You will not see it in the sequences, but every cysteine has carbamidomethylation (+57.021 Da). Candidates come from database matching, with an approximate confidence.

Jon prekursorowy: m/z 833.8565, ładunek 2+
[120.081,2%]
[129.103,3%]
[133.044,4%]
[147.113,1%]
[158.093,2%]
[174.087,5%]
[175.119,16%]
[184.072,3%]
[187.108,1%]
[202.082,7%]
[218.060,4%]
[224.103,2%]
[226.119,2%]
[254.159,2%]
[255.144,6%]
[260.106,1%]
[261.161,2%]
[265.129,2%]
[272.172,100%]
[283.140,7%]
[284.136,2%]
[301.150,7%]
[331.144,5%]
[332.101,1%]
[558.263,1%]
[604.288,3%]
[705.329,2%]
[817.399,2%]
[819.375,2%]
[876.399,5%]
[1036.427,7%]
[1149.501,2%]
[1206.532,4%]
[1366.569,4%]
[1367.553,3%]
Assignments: 120.081 = immonium F, 133.044 = immonium C(cam), 158.093 = y1-NH3, 174.087 = a2, 175.119 = y1, 184.072 = b2-H2O, 187.108 = internal SV, 202.082 = b2, 218.060 = internal CG, 254.159 = y2-H2O, 255.144 = y2-NH3, 260.106 = internal VC, 272.172 = y2, 283.140 = b3-H2O, 301.150 = b3, 331.144 = internal CGL, 332.101 = internal CGN, 558.263 = y5, 705.329 = y6, 819.375 = y7, 876.399 = y8, 1036.427 = y9, 1149.501 = y10, 1206.532 = y11, 1366.569 = y12
Possible sequences:
1. NSVCGLCGNFNGDPR (prob. 99%)
Chemical formula: C66H103N23O24S2
Error: -0.2 ppm
Matched intensity: 90%
Bonds covered: 11 of 14
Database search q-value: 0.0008
Organism: Mus musculus
Precursor neutral mass: 1665.698 Da
Order not shown by the fragments: N1-S2, N11-D13

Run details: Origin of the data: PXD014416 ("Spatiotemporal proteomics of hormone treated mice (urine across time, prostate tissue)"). Origin (species): Mus musculus. Sample conditions: material: prostate; treatment: untreated; time: 8 weeks. The enzyme used for digestion was trypsin. Which instrument and fragmentation? Q Exactive and HCD.